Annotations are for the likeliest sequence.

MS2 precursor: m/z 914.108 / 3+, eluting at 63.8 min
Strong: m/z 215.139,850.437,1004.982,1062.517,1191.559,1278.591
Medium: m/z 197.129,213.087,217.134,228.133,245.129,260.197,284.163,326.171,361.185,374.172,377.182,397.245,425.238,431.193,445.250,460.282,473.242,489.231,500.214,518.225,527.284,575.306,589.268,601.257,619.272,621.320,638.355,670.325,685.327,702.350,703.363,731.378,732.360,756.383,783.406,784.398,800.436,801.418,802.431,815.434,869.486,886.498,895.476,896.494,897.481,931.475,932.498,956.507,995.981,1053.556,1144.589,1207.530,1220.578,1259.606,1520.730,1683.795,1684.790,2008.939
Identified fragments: 260.197 (y2), 460.282 (y4), 575.306 (y5), 703.363 (y6), 802.431 (y7), 931.475 (y8), 1062.517 (y9), 1191.559 (y10), 1278.591 (y11), 1520.730 (y12), 1683.795 (y13), 1004.982 (y16++), 215.139 (b2), 732.360 (b7), 1220.578 (b11), 995.981 (y16-H2O++), 197.129 (b2-H2O), 284.163 (b3-H2O), 213.087 (PD internal), 217.134 (PF-CO internal), 228.133 (VQ internal), 245.129 (PF internal), 326.171 (PDL internal), 374.172 (PFE internal), 431.193 (GPFE internal), 731.378 (PDLYK[+114.0429] internal), 1684.790 (y13 iso1)
Candidate sequences: {"ITSGPFEPDLYK[+114.0429]SEMEVQDAELK": 0.99}
Modifications: a diglycine remnant of ubiquitin on K12 | Chemical formula: C120H186N28O43S | Bond coverage: 13 of 22 | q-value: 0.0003 | From protein: Proliferation-associated protein 2G4 (PA2G4, Q9UQ80) | Species: Homo sapiens | Observed mass: 2739.302 Da | Residues the ladder does not order: I1-T2, S3-E7, P8-L10, A20-E21, L22-K23

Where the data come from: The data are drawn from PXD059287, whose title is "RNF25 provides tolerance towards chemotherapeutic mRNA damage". Organism: Homo sapiens. SILAC HAP1 lysates (RIPA, 500 mM NaCl, sonication) pooled 1:1:1, acetone precipitated, trypsin digested; diGly antibody or TiO2 enrichment, SCX fractionation, StageTips; nanoLC C18 55 cm, DDA top15 HCD on Orbitrap. Sample conditions: strain: HAP1; material: cells; dose: 5 µM; time: 4 hours; extract: diGly (ubiquitin remnant) peptide enrichment. Cleaved with trypsin. Peptides were fragmented with HCD and the spectra were recorded on Q Exactive Plus.